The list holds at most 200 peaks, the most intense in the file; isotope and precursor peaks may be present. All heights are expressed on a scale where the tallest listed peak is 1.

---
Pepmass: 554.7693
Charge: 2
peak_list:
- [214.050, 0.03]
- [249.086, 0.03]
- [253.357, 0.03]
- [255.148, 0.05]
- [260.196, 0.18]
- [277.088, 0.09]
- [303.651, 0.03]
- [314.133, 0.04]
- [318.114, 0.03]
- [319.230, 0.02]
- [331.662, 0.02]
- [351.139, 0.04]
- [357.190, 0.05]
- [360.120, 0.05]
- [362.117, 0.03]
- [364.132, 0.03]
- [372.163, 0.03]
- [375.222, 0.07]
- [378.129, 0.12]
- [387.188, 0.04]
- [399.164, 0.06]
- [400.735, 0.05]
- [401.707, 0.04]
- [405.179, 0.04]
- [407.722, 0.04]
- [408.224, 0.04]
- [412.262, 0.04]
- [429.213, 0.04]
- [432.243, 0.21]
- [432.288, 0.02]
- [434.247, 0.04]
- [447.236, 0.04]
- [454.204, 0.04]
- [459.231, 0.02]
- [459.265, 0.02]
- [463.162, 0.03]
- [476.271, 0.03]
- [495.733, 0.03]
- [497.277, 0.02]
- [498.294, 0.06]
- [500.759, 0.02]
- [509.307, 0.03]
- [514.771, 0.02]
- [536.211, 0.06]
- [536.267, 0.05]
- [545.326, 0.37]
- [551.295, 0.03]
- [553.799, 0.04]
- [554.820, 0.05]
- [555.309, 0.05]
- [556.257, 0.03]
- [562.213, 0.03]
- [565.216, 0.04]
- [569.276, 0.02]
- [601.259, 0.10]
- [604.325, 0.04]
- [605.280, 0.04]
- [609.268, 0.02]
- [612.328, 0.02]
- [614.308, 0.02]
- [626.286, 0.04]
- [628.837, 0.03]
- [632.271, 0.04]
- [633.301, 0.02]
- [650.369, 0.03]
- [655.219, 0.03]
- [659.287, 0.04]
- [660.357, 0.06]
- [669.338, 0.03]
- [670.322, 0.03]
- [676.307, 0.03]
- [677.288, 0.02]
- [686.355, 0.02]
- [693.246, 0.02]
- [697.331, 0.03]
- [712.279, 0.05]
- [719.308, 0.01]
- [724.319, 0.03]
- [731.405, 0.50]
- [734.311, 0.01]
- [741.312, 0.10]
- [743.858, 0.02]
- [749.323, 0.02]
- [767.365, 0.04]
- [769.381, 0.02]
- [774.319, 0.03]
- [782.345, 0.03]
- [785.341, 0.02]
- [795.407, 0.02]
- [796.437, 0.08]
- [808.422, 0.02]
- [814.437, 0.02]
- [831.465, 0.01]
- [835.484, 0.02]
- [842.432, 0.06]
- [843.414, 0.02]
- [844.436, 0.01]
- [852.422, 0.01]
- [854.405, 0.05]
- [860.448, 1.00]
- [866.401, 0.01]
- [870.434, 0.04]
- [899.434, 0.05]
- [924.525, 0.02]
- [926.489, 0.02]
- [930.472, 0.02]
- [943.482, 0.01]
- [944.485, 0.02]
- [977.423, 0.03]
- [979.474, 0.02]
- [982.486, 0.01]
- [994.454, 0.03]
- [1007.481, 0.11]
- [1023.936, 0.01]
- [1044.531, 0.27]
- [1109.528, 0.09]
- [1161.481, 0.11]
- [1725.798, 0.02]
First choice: TM[Oxidation]EWIGDIK
Certainty: firm
Elemental formula: C49H77N11O16S | Calculated monoisotopic mass: 1107.5270 Da | Precursor mass error: -2.7 ppm | Share of listed intensity explained: 46% | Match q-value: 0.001 | Observed mass: 1107.524 Da
Ion assignments: 260.20 [y(2)] | 375.22 [y(3)] | 432.24 [y(4)] | 545.33 [y(5)] | 731.41 [y(6)] | 860.45 [y(7)] | 1007.48 [y(8)] | 249.09 [b(2)] | 378.13 [b(3)] | 677.29 [b(5)] | 734.31 [b(6)] | 842.43 [y(7)-H2O] | 843.41 [y(7)-NH3] | 943.48 [y(8)-CH4SO] | 495.73 [y(8)-NH3(2+)] | 314.13 [b(3)-CH4SO] | 360.12 [b(3)-H2O] | 659.29 [b(5)-H2O] | 785.34 [b(7)-CH4SO] | 357.19 [int WIG] | 429.21 [int EWI] | 463.16 [int M[Oxidation]EW]

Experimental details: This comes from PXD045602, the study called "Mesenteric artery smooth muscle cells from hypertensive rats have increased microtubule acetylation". Species: Rattus norvegicus. Recorded for this sample: material: mesenteric artery; extract: anti-acetylated tubulin immunoprecipitation, trypsin and Glu-C digest. Digestion: trypsin. The mass spectrometer used for acquisition was timsTOF Pro. The software merged each recognised isotope cluster into one peak at charge 1.